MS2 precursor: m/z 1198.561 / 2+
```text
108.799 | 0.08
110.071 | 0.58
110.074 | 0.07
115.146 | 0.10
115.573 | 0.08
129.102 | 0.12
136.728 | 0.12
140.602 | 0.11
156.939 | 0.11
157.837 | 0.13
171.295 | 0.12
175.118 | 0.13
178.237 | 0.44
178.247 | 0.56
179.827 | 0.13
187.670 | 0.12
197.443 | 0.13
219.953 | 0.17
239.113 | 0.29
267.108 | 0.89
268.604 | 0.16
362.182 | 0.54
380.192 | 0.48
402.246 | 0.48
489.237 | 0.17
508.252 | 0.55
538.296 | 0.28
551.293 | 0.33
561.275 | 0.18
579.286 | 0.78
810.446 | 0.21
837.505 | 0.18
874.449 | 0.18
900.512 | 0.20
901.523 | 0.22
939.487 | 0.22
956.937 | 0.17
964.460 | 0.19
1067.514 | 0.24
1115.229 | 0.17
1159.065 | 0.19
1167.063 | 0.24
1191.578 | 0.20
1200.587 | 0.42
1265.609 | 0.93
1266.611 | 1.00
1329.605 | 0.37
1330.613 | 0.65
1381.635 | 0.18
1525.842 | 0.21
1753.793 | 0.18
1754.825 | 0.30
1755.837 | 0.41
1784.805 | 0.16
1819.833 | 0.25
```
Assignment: HEIQAPIYDPNDEPLM[Oxidation]DNIR
Match probability: 90%
Lower-ranked matches: none found
Mods: oxidation on M16; Molecular formula: C103H158N28O36S; Calculated monoisotopic mass: 2395.1114 Da; Matched intensity: 53%; Backbone bonds with an ion: 8 of 19; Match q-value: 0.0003; Measured neutral mass: 2395.107 Da; Order not fixed by the main ion series: H1-E2, P6-D9, P10-E13, P14-D17, N18-I19
Ion assignments: immonium H 110.071; y1 175.118; a2 239.113; b2 267.108; b3-H2O 362.182; b3 380.192; y3 402.246; internal-PIYD 489.237; b4 508.252; a5 551.293; b5-H2O 561.275; b5 579.286; y7-CH4SO 810.446; y7 874.449; y8-CH4SO 939.487; b9 1067.514; y11-CH4SO 1265.609; y11-CH4SO iso1 1266.611; y11 1329.605

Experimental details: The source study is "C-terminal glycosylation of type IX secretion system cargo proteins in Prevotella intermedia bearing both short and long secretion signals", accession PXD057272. Biological source: Prevotella intermedia ATCC 25611 = DSM 20706. Protease used: trypsin. Precursors were fragmented using HCD; instrument: Orbitrap Fusion Lumos.